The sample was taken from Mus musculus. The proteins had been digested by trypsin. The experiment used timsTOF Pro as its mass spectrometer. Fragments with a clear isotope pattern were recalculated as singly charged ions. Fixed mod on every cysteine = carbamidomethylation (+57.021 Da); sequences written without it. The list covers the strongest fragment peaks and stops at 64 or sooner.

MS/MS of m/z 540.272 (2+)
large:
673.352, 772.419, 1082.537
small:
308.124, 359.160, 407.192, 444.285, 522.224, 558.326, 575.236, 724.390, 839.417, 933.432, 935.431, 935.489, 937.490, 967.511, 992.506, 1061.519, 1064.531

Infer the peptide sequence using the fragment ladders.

The precursor's neutral mass is 1078.529 Da, given m/z 540.272 and charge 2+.

Reading the y ions from the C-terminus, with water plus a proton (19.018) as the start:
y 444.285: +425.267 = residues left unassigned
y 558.326: +114.041 = N
y 673.352: +115.026 = D
y 772.419: +99.067 = V
y 935.489: +163.070 = Y
y 992.506: +57.017 = G
From the end of the y ladder to the whole peptide (MH+): 87.03 = S

Reading the b ions from the N-terminus, with a proton (1.007) as the start:
b 308.124: +307.117 = tentatively C(+57.02) + F, order unknown
b 407.192: +99.068 = V
b 522.224: +115.032 = D
b 933.432: +411.208 = residues left unassigned
Gap from the last b ion to MH+ - H2O: 128.09 = K

The complement of y 444.285 lies 297.17 from b 933.432: residues left unassigned

Reading, N- to C-terminus: SGYVDN[297.17 Da]K (unresolved stretches are given as masses).

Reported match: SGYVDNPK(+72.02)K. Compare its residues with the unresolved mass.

Gap 297.17 -> PK(+72.02) (297.169)
Total: 1078.529 Da calculated, 1078.529 Da from the precursor.

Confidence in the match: 90%
Fragment assignments:
  444.285 y3
  558.326 y4
  673.352 y5
  772.419 y6
  935.489 y7
  992.506 y8
  308.124 b3
  407.192 b4
  522.224 b5
  933.432 b8